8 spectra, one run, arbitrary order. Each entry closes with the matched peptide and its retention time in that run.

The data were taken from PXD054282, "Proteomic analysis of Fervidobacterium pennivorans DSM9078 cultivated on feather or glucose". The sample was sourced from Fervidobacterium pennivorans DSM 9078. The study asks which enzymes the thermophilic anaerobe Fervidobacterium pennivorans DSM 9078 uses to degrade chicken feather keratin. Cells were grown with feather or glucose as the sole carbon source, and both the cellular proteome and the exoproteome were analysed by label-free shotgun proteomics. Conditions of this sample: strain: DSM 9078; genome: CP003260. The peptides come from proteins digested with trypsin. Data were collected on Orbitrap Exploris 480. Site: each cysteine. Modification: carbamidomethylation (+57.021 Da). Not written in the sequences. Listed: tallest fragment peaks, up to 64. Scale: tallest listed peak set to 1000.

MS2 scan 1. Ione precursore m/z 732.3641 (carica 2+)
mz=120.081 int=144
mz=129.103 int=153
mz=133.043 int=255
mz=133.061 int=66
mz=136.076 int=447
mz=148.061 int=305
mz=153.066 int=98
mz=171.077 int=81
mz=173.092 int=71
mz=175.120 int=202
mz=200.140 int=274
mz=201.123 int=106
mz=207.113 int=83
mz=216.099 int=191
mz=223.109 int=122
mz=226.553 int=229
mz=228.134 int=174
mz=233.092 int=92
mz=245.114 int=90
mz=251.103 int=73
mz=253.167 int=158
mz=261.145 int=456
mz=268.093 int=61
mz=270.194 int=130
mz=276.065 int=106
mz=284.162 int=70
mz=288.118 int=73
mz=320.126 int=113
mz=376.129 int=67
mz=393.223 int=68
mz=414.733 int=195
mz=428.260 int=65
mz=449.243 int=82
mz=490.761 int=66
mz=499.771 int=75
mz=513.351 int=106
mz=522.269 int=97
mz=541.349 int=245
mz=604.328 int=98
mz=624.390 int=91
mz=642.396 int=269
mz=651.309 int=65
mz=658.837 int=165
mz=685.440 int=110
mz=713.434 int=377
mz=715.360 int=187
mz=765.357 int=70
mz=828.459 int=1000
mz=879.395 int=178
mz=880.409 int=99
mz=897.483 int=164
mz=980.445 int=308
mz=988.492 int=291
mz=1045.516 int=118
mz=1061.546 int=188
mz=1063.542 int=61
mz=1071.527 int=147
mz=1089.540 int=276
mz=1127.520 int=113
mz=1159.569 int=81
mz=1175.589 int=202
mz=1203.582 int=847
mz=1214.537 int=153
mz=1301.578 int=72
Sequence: LRTGLTADCTNLE, probability 0.99
Identified fragments: 828.459 b8, 1203.582 b11, 261.145 y2, 713.434 b7, 148.061 y1, 988.492 b9, 1089.540 b10, 200.140 internal NL-CO, 642.396 b6, 133.043 immonium C(cam), 541.349 b5, 1175.589 a11, 414.733 b8++, 216.099 internal TN, 1061.546 a10, 228.134 internal NL, 658.837 b12++, 253.167 b2-NH3, 1071.527 b10-H2O, 270.194 b2, 685.440 a7, 513.351 a5, 276.065 internal DC, 624.390 b6-H2O, 288.118 internal TAD, 173.092 internal TA, 376.129 internal CTN, 428.260 b4
Recorded at 46.4 min

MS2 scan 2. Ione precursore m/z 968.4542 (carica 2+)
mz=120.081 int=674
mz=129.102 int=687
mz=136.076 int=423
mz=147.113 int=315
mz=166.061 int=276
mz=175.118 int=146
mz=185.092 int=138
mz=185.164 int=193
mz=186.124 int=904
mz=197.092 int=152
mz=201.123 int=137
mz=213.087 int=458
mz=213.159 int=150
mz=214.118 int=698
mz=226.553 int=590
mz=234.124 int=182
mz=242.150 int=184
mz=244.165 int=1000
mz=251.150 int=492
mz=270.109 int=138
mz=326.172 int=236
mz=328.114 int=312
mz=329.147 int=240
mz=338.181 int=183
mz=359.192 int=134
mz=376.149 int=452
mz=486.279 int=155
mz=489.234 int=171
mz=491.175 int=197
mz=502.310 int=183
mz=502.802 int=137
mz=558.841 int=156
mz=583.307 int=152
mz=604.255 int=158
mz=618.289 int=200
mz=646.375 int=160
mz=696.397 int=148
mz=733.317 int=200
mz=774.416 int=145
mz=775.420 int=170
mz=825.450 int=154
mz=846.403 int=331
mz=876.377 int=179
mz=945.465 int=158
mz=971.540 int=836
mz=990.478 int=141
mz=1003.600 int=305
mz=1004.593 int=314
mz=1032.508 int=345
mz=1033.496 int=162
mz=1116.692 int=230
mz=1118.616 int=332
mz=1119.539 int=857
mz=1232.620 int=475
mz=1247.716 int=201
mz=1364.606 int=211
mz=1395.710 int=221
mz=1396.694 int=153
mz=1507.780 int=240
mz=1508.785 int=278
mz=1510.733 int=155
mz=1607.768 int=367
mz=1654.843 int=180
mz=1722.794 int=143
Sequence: NVDPDYLSSVLDCVDPK, probability 0.99
Identified fragments: 244.165 y2, 186.124 a2, 1119.539 y10, 214.118 b2, 129.102 y1-H2O, 1232.620 y11, 376.149 internal PDY, 136.076 immonium Y, 1607.768 y14, 1032.508 y9, 846.403 y7, 147.113 y1, 328.114 internal DPD, 329.147 b3, 618.289 y5, 733.317 y6, 491.175 internal DPDY, 489.234 internal PDYL, 945.465 y8, 1510.733 y13, 197.092 b2-NH3, 1722.794 y15, 359.192 y3
Recorded at 93.0 min

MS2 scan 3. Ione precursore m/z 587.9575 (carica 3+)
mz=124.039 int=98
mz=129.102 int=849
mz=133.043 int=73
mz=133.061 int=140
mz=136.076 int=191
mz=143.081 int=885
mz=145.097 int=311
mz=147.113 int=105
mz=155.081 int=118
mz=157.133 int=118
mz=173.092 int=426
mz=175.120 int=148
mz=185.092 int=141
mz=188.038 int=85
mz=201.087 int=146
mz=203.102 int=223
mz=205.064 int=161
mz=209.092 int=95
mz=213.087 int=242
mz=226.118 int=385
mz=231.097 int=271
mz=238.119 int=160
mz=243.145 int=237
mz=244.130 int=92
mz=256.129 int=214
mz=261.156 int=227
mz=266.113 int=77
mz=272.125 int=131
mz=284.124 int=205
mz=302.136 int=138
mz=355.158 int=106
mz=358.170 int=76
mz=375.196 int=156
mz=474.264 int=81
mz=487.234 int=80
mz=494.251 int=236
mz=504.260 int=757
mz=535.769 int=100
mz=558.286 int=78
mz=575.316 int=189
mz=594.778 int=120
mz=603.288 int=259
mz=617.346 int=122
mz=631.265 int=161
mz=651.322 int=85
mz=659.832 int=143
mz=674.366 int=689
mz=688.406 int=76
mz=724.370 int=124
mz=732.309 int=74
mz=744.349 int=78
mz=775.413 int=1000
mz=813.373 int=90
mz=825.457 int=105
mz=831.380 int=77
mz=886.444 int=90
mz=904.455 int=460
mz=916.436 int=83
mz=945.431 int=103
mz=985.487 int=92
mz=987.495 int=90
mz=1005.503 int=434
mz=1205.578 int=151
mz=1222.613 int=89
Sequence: AAETALGYCHITVNKN, probability 0.99
Identified fragments: 143.081 b2, 603.288 y10++, 243.145 y2-H2O, 261.156 y2, 284.124 internal AET-H2O, 136.076 immonium Y, 575.316 y5, 375.196 y3, 1205.578 y10, 659.832 y11++, 133.061 y1, 302.136 internal AET, 272.125 b3, 594.778 y10-NH3++, 355.158 b4-H2O, 825.457 y7, 244.130 a3, 985.487 y8, 651.322 y11-NH3++, 474.264 y4, 558.286 y5-NH3, 358.170 y3-NH3, 688.406 y6, 133.043 immonium C(cam)
Recorded at 39.1 min

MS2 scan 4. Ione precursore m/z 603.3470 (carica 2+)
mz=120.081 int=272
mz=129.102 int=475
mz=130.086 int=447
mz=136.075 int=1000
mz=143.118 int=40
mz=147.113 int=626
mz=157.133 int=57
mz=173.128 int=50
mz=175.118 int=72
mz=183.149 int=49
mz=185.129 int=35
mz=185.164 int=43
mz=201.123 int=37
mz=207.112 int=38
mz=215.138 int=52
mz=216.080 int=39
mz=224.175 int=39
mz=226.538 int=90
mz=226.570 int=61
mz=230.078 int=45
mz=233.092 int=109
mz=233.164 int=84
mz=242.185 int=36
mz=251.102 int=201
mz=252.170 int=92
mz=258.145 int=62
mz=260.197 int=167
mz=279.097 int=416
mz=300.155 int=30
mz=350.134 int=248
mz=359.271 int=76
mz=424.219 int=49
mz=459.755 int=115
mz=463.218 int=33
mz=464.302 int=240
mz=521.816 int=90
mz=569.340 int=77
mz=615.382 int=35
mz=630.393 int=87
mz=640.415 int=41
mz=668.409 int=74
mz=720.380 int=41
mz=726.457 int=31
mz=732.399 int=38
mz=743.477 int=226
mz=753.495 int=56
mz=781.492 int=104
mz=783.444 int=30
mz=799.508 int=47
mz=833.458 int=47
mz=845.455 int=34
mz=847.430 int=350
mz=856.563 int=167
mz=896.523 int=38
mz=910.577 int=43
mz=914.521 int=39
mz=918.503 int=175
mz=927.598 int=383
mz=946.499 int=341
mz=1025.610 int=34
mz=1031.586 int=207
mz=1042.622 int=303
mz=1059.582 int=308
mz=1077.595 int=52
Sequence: YDALIRDVLK, probability 0.99
Identified fragments: 136.075 immonium Y, 147.113 y1, 129.102 y1-H2O, 130.086 y1-NH3, 279.097 b2, 927.598 y8, 847.430 b7, 946.499 b8, 1059.582 b9, 1042.622 y9, 350.134 b3, 464.302 y8++, 743.477 y6, 1031.586 a9, 251.102 a2, 918.503 a8, 260.197 y2, 856.563 y7, 521.816 y9++, 630.393 y5, 157.133 internal AL-CO, 424.219 b7++, 910.577 y8-NH3, 732.399 b6, 242.185 y2-H2O, 185.129 internal AL, 463.218 b4, 726.457 y6-NH3, 300.155 internal DAL
Recorded at 82.4 min

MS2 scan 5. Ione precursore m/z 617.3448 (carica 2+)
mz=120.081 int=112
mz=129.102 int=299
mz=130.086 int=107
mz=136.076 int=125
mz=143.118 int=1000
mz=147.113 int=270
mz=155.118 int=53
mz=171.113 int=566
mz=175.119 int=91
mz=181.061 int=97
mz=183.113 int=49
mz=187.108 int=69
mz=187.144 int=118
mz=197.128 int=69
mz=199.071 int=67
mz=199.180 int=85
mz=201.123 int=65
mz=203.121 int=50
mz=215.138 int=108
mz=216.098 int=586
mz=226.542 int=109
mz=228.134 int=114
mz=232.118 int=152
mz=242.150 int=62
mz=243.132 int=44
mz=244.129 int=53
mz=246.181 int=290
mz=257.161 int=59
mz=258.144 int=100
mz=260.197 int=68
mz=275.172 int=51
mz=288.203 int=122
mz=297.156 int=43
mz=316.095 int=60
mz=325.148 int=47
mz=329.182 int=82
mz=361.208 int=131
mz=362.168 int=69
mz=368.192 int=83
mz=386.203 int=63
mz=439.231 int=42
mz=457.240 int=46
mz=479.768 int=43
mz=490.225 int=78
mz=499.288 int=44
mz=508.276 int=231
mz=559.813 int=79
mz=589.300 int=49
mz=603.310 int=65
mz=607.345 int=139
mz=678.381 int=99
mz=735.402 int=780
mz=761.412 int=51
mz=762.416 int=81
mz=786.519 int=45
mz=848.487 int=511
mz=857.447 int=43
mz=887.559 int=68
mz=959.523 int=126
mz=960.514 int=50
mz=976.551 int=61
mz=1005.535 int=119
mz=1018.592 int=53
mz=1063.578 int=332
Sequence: AVSQLGAVFN(+0.98)VK, probability 0.99
Identified fragments: 143.118 a2, 735.402 y7, 216.098 internal SQ, 171.113 b2, 848.487 y8, 1063.578 y10, 129.102 y1-H2O, 246.181 y2, 147.113 y1, 508.276 y4, 607.345 y5, 361.208 y3, 959.523 y9-NH3, 228.134 internal GAV, 120.081 immonium F, 130.086 y1-NH3, 258.144 b3, 678.381 y6, 368.192 b4-H2O, 329.182 internal SQL, 187.108 internal VS, 386.203 b4, 242.150 internal QL, 976.551 y9, 499.288 b5
Recorded at 70.2 min

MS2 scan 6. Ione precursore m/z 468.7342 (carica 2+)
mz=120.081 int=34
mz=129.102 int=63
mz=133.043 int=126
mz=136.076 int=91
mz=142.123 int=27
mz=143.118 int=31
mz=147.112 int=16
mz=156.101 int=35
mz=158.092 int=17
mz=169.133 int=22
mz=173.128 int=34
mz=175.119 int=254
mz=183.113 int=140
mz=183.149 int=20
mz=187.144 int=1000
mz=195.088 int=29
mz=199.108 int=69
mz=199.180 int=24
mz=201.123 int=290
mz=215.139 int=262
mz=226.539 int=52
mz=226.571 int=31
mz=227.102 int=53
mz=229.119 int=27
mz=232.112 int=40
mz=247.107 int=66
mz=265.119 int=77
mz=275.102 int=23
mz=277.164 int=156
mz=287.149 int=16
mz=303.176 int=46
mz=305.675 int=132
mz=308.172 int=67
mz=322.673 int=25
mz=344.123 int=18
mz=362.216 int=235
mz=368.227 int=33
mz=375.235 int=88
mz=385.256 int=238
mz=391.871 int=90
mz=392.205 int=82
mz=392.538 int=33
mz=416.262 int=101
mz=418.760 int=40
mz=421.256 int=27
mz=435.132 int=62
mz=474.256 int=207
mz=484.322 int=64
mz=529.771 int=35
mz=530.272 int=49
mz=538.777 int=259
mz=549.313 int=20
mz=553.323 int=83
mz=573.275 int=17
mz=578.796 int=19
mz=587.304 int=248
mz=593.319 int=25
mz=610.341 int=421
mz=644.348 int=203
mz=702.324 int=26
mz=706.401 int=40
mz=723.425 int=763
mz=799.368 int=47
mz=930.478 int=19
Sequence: EYCVPIR, probability 0.98
Identified fragments: 175.119 y1, 385.256 y3, 644.348 y5, 133.043 immonium C(cam), 136.076 immonium Y, 265.119 a2, 484.322 y4, 435.132 b3-H2O, 368.227 y3-NH3, 275.102 b2-H2O, 158.092 y1-NH3
Recorded at 40.0 min

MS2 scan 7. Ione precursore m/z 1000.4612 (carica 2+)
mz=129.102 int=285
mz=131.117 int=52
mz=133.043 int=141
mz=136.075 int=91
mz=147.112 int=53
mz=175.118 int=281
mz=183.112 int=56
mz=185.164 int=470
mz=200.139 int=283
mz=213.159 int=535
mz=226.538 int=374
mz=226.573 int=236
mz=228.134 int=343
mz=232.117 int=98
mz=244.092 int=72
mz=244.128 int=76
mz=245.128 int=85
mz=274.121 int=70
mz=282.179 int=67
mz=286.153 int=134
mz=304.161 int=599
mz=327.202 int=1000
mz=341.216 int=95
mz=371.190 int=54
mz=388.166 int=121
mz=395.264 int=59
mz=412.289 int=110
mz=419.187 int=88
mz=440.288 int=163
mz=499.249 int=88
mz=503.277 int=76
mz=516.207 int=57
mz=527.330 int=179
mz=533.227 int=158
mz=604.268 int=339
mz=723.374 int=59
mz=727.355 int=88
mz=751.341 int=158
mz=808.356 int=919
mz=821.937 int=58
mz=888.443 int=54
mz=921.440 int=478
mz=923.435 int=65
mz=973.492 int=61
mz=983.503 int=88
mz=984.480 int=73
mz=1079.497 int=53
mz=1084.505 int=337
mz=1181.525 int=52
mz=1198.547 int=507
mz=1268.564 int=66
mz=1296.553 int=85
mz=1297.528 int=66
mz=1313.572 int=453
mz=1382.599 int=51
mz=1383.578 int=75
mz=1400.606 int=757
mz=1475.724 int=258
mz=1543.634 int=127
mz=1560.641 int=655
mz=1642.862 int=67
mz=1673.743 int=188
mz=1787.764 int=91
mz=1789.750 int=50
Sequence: VLNLCSN(+0.98)NYLGFANDER, probability 0.99
Identified fragments: 327.202 b3, 808.356 y7, 1400.606 y12, 1560.641 y13, 304.161 y2, 213.159 b2, 1198.547 y10, 921.440 y8, 185.164 a2, 1313.572 y11, 228.134 internal LN, 604.268 y5, 1084.505 y9, 200.139 internal LN-CO, 175.118 y1, 440.288 b4, 533.227 y4, 751.341 y6, 133.043 immonium C(cam), 286.153 y2-H2O, 388.166 internal NLC, 412.289 a4, 341.216 internal LNL, 1787.764 y15, 136.075 immonium Y, 419.187 y3, 1296.553 y11-NH3, 1383.578 y12-NH3, 274.121 internal LC, 516.207 y4-NH3, 1181.525 y10-NH3, 1382.599 y12-H2O
Recorded at 82.3 min

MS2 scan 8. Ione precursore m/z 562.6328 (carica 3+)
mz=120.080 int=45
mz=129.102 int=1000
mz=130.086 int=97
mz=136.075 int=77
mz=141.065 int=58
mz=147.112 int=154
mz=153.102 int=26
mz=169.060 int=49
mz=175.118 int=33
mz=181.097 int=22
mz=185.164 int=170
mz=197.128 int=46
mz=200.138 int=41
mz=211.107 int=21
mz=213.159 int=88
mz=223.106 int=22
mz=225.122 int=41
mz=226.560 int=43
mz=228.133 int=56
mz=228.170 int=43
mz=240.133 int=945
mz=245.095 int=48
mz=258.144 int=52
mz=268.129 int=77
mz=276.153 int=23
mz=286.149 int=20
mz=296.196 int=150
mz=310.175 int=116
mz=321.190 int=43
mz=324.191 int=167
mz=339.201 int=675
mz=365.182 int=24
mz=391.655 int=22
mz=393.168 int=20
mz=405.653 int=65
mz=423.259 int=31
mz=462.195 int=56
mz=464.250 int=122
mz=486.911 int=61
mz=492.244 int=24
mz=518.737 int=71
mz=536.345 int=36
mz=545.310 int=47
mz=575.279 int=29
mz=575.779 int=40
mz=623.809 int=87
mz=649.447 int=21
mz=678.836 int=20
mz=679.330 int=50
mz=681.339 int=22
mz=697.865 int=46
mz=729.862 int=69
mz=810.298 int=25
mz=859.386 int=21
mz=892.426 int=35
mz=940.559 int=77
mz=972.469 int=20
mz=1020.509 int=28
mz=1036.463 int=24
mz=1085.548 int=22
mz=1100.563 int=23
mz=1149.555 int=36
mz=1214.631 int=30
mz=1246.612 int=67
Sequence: VKPM(+15.99)NCPGHILIYK, probability 0.99
Identified fragments: 129.102 y1-H2O, 147.112 y1, 310.175 y2, 130.086 y1-NH3, 623.809 b11-NH3++, 940.559 y8, 136.075 immonium Y, 729.862 y12++, 1246.612 b11-NH3, 486.911 y12+++, 697.865 y12-CH4SO++, 228.170 b2, 575.779 b10++, 536.345 y4, 423.259 y3, 1214.631 y10, 681.339 y11++
Recorded at 29.2 min